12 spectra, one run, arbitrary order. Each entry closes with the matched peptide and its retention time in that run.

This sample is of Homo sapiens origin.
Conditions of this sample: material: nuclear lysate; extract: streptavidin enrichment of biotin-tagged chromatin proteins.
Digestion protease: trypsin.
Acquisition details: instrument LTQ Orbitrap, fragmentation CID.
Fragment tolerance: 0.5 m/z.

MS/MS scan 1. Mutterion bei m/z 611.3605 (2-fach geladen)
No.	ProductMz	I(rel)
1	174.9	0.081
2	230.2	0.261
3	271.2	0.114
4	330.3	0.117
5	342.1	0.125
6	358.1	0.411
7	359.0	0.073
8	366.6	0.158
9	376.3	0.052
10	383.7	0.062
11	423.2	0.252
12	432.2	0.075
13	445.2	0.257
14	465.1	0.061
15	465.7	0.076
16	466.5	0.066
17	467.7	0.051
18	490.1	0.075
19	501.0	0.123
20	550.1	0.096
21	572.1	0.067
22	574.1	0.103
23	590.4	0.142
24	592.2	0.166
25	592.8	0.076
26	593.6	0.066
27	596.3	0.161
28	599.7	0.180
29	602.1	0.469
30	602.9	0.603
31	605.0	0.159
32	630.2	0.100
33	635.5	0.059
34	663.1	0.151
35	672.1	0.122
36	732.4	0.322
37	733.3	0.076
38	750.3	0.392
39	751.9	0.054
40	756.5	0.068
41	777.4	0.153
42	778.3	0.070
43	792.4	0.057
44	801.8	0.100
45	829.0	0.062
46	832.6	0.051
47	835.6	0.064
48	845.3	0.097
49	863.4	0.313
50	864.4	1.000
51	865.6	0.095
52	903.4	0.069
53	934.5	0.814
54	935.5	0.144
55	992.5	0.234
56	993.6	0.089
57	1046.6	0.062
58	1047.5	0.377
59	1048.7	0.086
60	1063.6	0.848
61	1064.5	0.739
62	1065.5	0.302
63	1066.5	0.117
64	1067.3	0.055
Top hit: (tmt)-QSFASLALR
Match confidence: 99%
Labelled peaks:
mz,ion
864.4,y8
934.5,b7
602.1,p-H2O^2+
358.1,b1
750.3,b5
1047.5,b8
863.4,b6
445.2,b2
592.2,b3
777.4,y7
935.5,b7 13C
342.1,y3-NH3
330.3,a1
271.2,y2-NH3 or y5-H2O^2+
574.1,b3-H2O
630.2,y6
845.3,b6-H2O
1048.7,b8 13C
174.9,y1
359.0,b1 13C
778.3,y7 13C
Recorded at 36.1 min

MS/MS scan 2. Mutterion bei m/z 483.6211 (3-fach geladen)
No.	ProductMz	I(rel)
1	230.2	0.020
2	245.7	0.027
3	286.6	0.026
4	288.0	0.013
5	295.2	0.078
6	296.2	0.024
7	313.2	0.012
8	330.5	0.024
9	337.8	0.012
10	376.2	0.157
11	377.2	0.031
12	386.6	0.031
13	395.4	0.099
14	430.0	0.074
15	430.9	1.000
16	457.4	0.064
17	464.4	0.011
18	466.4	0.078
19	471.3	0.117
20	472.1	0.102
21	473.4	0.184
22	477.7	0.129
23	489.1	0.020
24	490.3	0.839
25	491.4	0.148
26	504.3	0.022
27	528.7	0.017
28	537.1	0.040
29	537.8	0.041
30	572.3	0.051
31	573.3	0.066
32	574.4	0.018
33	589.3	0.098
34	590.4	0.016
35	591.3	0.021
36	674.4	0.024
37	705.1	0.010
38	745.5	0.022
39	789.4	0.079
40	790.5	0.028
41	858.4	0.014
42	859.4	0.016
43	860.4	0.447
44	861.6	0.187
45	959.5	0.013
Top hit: (tmt)-FPVTDAVNK(tmt)
Match confidence: 99%
Labelled peaks:
mz,ion
430.9,b6^2+
490.3,y2
860.4,b6
861.6,b6 13C
376.2,y1
491.4,y2 13C
477.7,p-H2O^3+
471.3,b7-H2O^2+
395.4,b5^2+
589.3,y3
789.4,b5
295.2,y3^2+
573.3,b3
572.3,y3-NH3
377.2,b1
790.5,b5 13C
245.7,y2^2+
674.4,b4
574.4,b3 13C
590.4,y3 13C
959.5,b7
Recorded at 38.9 min

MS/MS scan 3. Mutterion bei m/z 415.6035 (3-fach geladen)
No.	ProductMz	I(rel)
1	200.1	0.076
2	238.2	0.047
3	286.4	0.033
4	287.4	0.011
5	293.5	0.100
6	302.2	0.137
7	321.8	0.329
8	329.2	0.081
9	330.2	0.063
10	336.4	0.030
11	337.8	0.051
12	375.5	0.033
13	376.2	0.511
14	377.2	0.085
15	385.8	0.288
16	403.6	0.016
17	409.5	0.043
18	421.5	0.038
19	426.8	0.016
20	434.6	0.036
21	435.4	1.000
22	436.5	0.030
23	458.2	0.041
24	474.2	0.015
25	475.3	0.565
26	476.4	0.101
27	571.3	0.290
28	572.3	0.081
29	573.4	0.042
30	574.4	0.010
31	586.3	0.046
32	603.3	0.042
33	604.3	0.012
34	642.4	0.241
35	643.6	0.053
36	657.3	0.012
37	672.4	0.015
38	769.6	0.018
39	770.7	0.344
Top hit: (tmt)-DILAQVK(tmt)
Match confidence: 99%
Labelled peaks:
mz,ion
435.4,b6^2+
475.3,y2
376.2,y1
321.8,b4^2+
571.3,b3
385.8,b5^2+
642.4,b4
302.2,y3^2+
476.4,y2 13C
377.2,y1 13C
572.3,b3 13C
643.6,b4 13C
337.8,y4^2+
238.2,y2^2+
586.3,y3-NH3
603.3,y3
604.3,y3 13C
Recorded at 39.6 min

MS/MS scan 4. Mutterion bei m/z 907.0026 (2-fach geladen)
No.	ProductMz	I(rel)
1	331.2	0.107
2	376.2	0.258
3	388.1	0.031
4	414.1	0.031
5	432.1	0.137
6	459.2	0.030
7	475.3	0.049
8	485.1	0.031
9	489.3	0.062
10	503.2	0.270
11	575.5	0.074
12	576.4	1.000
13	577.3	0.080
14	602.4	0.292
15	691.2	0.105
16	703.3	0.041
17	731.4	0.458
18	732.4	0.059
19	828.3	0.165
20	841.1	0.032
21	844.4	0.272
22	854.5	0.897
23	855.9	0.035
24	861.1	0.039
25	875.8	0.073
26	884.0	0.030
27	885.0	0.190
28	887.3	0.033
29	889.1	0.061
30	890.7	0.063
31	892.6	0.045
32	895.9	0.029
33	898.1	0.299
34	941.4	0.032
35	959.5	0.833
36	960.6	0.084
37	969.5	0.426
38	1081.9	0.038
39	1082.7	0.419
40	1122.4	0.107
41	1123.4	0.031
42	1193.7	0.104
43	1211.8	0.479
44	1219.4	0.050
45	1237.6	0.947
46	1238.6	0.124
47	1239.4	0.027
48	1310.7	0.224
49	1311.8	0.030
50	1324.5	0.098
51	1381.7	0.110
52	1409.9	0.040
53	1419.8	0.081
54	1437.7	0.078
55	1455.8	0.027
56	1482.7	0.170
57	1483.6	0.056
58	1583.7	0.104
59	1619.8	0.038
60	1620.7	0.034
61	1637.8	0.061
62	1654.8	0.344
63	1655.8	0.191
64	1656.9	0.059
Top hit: (tmt)-TTAVEIDYDSLK(tmt)
Match confidence: 99%
Labelled peaks:
mz,ion
576.4,y3
1237.6,b9
854.5,y5
959.5,b7
1211.8,y8
731.4,b5
969.5,y6
1082.7,y7
898.1,p-H2O^2+
602.4,b4
844.4,b6
503.2,b3
376.2,y1
1310.7,y9
1482.7,y11
432.1,b2
1238.6,b9 13C
1381.7,y10
1122.4,b8
331.2,b1
691.2,y10^2+ or y4
1193.7,y8-H2O
1324.5,b10
960.6,b7 13C
1419.8,b11-H2O
577.3,y3 13C
1437.7,b11
489.3,y2
732.4,b5 13C
1483.6,y11 13C
475.3,a3
941.4,b7-H2O
1123.4,b8 13C
1311.8,y9 13C
Recorded at 49.7 min

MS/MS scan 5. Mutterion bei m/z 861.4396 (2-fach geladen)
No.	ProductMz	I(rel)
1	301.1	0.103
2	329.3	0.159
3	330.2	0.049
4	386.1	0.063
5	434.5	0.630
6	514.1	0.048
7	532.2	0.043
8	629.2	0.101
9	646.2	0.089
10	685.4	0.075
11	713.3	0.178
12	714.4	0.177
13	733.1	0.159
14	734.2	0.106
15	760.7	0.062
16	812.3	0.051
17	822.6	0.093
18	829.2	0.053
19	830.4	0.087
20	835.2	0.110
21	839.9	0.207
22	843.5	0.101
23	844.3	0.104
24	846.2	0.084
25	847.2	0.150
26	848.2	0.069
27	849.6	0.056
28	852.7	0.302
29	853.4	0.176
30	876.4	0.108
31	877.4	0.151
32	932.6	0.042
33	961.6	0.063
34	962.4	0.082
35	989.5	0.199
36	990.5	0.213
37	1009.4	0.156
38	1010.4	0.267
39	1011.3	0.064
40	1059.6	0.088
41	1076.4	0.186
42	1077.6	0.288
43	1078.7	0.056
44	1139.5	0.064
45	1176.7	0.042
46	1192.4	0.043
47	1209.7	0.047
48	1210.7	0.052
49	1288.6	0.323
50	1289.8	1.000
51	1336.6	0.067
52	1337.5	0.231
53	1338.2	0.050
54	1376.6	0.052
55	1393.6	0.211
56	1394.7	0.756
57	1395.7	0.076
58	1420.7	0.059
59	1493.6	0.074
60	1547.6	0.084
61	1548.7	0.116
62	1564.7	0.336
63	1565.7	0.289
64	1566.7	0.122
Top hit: (tmt)-VGPTEYLSPDMQR
Match confidence: 99%
Labelled peaks:
mz,ion
434.5,y3
1288.6,b10
852.7,p-H2O^2+
1393.6,y12
989.5,b7
1076.4,b8
713.3,b5
329.3,b1
733.1,y6
1009.4,y8
876.4,b6
301.1,a1
629.2,y5-NH3
646.2,y5
1547.6,b12
846.2,y7
685.4,a5
1336.6,y11
386.1,b2
961.6,a7
829.2,y7-NH3
1376.6,y12-NH3
532.2,y4-NH3
Recorded at 36.0 min

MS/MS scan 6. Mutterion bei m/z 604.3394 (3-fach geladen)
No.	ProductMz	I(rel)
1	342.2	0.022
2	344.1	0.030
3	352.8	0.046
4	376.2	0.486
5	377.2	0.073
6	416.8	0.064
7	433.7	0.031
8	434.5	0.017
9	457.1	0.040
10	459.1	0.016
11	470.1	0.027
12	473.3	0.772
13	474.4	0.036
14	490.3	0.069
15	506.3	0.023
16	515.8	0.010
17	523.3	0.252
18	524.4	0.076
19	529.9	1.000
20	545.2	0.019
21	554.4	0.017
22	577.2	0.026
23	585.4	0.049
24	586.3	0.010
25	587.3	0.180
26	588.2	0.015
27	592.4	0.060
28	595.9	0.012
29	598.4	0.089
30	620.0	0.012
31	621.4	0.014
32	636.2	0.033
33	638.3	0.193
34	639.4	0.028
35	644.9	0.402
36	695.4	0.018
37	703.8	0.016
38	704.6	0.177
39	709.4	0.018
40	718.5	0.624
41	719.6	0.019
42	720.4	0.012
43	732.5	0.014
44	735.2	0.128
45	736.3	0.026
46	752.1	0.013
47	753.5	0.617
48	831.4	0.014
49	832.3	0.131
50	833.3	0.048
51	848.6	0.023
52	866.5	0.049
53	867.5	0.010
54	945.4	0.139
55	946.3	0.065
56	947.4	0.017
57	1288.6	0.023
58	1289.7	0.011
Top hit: (tmt)-EM(ox)VVQLLDDFK(tmt)
Match confidence: 99%
Labelled peaks:
mz,ion
529.9,b7^2+
473.3,b6^2+
718.5,b10^2+
753.5,y4
376.2,y1
644.9,b9^2+
523.3,y2
638.3,y3
587.3,b8^2+ or b3-H2O
704.6,b4
945.4,b6
832.3,b5
735.2,y4-H2O
598.4,p-H2O^3+
524.4,y2 13C
490.3,y6^2+
946.3,b6 13C
416.8,b5^2+
866.5,y5
833.3,b5 13C
433.7,y5^2+
639.4,y3 13C
577.2,a3
1288.6,b9
1289.7,b9 13C
867.5,y5 13C
Recorded at 78.2 min

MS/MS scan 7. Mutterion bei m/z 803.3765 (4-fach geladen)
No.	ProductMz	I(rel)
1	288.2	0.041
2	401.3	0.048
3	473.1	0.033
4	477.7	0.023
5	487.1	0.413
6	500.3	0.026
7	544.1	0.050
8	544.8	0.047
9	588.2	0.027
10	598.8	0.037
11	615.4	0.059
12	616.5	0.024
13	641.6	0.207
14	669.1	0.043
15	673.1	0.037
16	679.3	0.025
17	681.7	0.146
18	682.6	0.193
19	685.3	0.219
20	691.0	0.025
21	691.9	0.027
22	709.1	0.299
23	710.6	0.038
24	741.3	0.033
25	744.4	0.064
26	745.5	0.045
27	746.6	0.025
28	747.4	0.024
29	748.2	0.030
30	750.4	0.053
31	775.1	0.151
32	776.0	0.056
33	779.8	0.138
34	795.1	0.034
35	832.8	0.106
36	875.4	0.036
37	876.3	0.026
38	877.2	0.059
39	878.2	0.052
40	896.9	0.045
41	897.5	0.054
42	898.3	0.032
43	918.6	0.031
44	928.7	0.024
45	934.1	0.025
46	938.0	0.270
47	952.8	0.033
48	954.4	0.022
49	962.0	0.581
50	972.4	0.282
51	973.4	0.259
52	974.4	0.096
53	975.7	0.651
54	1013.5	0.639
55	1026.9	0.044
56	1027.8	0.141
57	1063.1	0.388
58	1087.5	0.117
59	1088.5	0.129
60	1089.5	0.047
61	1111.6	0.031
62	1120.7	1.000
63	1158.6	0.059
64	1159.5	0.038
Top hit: (tmt)-MEEEEGAK(tmt)GEDEEMADPMEDVIIR
Match confidence: 99%
Labelled peaks:
mz,ion
487.1,y8^2+
972.4,y8
775.1,b10^2+
681.7,b8^2+
1087.5,y9
832.8,b11^2+
744.4,y6
615.4,y5
1158.6,y10
401.3,y3
1026.9,b14^2+
288.2,y2
1159.5,y10 13C
875.4,y7
748.2,b4
500.3,y4
616.5,y5 13C
Recorded at 61.1 min

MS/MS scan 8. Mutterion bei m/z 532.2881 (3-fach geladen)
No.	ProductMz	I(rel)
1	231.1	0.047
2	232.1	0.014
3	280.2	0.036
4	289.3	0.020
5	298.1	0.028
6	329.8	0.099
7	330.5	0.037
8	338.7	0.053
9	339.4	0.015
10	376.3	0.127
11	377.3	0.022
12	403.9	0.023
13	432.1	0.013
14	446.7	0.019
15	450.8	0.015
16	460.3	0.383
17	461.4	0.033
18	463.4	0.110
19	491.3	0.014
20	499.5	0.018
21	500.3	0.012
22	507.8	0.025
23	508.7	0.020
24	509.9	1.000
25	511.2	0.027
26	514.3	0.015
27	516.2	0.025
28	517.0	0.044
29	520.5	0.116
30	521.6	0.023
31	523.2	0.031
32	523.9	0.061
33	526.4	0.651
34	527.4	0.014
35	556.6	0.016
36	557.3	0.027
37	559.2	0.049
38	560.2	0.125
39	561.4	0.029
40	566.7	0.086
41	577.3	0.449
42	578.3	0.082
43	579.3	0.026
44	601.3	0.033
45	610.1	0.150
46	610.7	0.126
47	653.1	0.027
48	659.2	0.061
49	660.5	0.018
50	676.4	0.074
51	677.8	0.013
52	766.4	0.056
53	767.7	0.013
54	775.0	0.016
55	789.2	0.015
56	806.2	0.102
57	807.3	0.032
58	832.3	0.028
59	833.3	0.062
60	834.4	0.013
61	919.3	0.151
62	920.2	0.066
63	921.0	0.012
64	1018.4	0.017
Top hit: (tmt)-SDMDQIVNSK(tmt)
Match confidence: 99%
Labelled peaks:
mz,ion
509.9,b7^2+
526.4,p-H2O^3+
577.3,y3
460.3,b6^2+
919.3,b6
610.1,b9^2+
376.3,y1
560.2,y3-NH3
463.4,y2
806.2,b5
566.7,b8^2+
578.3,y3 13C
676.4,y4
920.2,b6 13C
338.7,y4^2+
517.0,y7^2+
601.3,b9-H2O^2+
807.3,b5 13C
561.4,y3-NH3 13C
377.3,y1 13C
Recorded at 24.8 min

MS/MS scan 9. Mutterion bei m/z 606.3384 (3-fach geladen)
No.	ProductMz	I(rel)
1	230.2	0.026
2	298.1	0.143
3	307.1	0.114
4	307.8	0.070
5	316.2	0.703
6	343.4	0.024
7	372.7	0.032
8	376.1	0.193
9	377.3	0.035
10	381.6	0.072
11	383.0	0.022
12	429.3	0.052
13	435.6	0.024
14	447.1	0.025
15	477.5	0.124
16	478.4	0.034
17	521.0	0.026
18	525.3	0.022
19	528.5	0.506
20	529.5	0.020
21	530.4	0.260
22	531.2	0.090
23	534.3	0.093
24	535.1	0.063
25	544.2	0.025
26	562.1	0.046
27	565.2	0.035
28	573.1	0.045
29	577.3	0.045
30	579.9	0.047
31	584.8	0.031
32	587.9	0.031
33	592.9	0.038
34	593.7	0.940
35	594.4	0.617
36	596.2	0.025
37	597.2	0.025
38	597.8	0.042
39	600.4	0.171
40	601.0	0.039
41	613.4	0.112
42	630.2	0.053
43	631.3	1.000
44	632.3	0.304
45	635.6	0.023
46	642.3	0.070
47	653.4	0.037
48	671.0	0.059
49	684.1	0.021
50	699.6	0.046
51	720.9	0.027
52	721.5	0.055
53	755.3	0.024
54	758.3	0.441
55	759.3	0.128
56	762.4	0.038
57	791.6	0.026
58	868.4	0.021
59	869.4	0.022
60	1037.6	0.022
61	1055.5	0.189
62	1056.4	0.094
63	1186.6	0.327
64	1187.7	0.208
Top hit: (tmt)-VWSGVPAEMPGTK(tmt)
Match confidence: 99%
Labelled peaks:
mz,ion
631.3,y4
593.7,b9^2+
316.2,y4^2+
528.5,b8^2+
758.3,b5
1186.6,b9
632.3,y4 13C
530.4,y8^2+
1187.7,b9 13C
376.1,y1
1055.5,b8
600.4,p-H2O^3+
759.3,b5 13C
613.4,y4-H2O
1056.4,b8 13C
534.3,y3
671.0,b11^2+
721.5,b12^2+
579.9,y9^2+
762.4,y5
377.3,y1 13C
584.8,b9-H2O^2+
Recorded at 55.0 min

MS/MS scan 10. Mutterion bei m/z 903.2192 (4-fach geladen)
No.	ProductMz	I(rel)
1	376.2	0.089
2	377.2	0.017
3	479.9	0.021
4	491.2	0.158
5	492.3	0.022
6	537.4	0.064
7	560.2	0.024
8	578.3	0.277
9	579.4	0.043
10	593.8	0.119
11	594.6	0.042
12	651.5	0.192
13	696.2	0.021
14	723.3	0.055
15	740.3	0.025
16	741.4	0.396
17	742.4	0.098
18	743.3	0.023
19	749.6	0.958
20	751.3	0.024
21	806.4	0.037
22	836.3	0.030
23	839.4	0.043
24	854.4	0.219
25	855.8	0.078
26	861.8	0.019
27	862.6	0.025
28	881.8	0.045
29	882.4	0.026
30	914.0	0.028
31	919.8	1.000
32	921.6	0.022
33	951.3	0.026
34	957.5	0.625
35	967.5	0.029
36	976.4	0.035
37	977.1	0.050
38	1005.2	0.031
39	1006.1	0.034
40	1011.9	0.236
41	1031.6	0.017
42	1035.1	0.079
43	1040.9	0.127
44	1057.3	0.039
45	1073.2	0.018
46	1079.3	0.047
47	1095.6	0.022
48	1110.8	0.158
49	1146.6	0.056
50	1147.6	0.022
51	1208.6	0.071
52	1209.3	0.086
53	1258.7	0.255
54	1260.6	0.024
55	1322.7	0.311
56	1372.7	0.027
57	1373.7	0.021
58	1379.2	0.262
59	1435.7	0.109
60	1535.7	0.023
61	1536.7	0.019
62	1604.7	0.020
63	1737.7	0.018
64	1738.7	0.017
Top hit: (tmt)-DRAEWADIDPVPQNDGPNPVVQIIYSDK(tmt)
Match confidence: 99%
Labelled peaks:
mz,ion
749.6,b11^2+
741.4,y4
578.3,y3
1379.2,b23^2+
854.4,y5
651.5,b9^2+
491.2,y2
1110.8,b18^2+
593.8,b8^2+
1435.7,b24^2+
742.4,y4 13C
376.2,y1
1208.6,b20^2+
537.4,b7^2+
723.3,y4-H2O
579.4,y3 13C
976.4,b15^2+
1005.2,b16^2+
560.2,y3-H2O
492.3,y2 13C
1095.6,y7
479.9,b6^2+
377.2,y1 13C
Recorded at 80.5 min

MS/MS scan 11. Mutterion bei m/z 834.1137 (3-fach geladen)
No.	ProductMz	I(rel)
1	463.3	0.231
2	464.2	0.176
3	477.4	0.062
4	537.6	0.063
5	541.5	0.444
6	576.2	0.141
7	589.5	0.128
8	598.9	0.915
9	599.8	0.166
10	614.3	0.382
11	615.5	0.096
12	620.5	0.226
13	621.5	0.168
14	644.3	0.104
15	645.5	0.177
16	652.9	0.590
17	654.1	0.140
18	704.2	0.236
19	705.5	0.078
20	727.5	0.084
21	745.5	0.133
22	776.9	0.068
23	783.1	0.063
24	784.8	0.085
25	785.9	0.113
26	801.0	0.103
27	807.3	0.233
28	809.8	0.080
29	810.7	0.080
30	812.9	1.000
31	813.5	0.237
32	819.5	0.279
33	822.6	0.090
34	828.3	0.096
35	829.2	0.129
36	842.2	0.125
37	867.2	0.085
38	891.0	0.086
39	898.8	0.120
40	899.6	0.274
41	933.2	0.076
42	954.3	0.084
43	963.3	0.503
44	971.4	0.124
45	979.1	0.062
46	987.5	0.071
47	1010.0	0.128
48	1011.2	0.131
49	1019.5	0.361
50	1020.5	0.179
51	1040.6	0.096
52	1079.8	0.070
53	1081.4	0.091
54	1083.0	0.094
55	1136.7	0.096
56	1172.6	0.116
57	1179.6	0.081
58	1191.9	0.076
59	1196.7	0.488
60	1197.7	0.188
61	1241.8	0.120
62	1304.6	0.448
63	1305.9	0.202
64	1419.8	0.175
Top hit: (tmt)-SILAMHAQDPQM(ox)LDQLSK(tmt)
Match confidence: 99%
Labelled peaks:
mz,ion
598.9,b9^2+
652.9,y9^2+
963.3,b15^2+
1196.7,b9
1304.6,y9
541.5,b8^2+
614.3,b4
1019.5,b16^2+
819.5,y5
704.2,y4
463.3,y2
1197.7,b9 13C
1419.8,y10
576.2,y3
745.5,b5
898.8,b14^2+
615.5,b4 13C
828.3,p-H2O^3+
1081.4,b8
784.8,b12^2+
809.8,y12^2+
1079.8,y7
477.4,b7^2+
Recorded at 53.7 min

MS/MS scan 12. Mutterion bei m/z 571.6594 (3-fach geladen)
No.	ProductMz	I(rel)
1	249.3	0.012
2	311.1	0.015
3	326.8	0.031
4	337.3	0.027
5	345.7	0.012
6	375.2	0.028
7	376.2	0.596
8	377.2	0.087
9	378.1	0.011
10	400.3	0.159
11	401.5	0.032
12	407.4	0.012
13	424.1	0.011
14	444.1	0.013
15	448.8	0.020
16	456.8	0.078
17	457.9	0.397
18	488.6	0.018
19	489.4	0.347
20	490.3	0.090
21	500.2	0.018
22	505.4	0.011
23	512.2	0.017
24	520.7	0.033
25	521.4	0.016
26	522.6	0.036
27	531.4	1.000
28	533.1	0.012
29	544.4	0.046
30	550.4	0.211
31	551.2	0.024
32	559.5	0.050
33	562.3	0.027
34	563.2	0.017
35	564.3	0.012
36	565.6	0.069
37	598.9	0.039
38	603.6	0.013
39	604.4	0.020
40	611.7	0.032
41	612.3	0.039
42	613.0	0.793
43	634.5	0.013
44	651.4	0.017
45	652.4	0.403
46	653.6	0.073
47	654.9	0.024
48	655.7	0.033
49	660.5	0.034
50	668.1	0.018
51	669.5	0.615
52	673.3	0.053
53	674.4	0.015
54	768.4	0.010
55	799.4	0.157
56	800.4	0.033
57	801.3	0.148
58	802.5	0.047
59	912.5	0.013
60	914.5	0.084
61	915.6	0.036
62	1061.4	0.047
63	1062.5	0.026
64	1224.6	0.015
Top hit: (tmt)-SAGVEQLM(ox)YIK(tmt)
Match confidence: 99%
Labelled peaks:
mz,ion
531.4,b8^2+
613.0,b9^2+
669.5,b10^2+
376.2,y1
652.4,y3
457.9,b7^2+
489.4,y2
400.3,y4^2+
799.4,y4
801.3,b6
490.3,y2 13C
377.2,y1 13C
914.5,b7
456.8,y5^2+
673.3,b5
802.5,b6 13C
1061.4,b8
544.4,b4
915.6,b7 13C
660.5,b10-H2O^2+
520.7,y6^2+
800.4,y4 13C
326.8,y3^2+
337.3,b5^2+
1062.5,b8 13C
674.4,b5 13C
1224.6,b9
912.5,y5
Recorded at 41.8 min